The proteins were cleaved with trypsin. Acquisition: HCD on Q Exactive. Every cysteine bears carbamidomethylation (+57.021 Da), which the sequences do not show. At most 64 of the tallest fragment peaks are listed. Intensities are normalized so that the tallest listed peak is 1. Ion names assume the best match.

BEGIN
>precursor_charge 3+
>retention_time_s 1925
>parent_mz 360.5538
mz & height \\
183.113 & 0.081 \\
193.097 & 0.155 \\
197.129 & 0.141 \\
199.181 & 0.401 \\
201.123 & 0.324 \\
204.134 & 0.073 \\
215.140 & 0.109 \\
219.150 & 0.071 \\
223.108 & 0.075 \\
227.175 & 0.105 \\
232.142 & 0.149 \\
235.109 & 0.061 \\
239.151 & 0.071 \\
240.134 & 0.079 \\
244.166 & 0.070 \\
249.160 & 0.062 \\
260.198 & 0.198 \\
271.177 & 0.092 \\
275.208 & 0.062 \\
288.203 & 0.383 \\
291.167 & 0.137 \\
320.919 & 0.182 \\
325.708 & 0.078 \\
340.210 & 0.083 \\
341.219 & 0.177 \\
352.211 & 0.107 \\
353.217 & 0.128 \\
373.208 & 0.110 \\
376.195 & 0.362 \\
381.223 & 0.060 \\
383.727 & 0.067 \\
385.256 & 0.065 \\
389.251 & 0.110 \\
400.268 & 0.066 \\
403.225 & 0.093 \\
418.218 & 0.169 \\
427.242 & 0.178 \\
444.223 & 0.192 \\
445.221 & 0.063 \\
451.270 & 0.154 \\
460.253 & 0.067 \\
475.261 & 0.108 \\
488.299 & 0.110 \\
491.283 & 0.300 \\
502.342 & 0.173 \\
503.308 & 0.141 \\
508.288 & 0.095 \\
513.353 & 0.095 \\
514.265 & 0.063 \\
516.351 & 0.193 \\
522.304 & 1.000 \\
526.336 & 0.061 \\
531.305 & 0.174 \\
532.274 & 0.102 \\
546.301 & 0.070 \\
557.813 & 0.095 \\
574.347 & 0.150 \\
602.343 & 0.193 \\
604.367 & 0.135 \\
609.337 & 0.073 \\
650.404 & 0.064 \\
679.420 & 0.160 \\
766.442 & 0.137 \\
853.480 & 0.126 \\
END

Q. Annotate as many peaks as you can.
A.
a2: 199.181
b2: 227.175
y2: 275.208
y5++: 340.210
y6++: 383.727
y3-H2O: 385.256
y7++: 427.242
y4: 516.351
y5: 679.420
y6: 766.442
y7: 853.480

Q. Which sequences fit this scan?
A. LLSSYLQKK - very strong, 99%

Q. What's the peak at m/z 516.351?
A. m/z 516.351 is y4: the last 4 residues (LQKK), charge 1+.

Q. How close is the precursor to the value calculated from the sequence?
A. The m/z calculates to 360.5535, so the error is +0.9 ppm.

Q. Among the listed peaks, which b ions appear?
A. b2.

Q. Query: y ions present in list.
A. y2, y4, y5, y6 and y7.